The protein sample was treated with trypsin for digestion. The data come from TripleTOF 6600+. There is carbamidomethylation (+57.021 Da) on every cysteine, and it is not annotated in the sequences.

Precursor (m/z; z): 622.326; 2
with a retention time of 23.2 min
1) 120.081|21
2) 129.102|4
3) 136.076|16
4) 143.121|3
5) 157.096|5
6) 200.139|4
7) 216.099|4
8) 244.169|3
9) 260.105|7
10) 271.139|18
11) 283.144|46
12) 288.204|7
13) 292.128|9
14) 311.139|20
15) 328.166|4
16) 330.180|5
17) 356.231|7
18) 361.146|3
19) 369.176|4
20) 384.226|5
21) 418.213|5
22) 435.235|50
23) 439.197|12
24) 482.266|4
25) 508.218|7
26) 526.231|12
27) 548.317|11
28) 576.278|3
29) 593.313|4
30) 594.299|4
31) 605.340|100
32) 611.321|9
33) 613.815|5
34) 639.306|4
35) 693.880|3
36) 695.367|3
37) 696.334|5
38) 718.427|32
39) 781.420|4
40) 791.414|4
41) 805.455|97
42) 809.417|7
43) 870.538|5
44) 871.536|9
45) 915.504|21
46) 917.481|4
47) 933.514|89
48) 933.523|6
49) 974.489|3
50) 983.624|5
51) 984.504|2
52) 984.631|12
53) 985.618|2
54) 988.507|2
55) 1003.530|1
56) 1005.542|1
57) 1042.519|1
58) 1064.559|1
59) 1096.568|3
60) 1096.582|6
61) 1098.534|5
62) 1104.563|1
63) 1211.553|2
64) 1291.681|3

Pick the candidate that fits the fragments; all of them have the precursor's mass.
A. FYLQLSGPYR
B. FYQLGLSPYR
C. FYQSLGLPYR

The answer is C, FYQSLGLPYR.

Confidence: firm
Ion assignments:
mz,ion
435.235,y3
548.317,y4
605.340,y5
718.427,y6
805.455,y7
933.514,y8
1096.582,y9
311.139,b2
439.197,b3
526.231,b4
639.306,b5
696.334,b6
809.417,b7
418.213,y3-NH3
915.504,y8-H2O
508.218,b4-H2O
791.414,b7-H2O
283.144,a2
611.321,a5
781.420,a7
613.815,precursor-NH3(2+)
216.099,internal QS
292.128,internal YQ
120.081,immonium F
136.076,immonium Y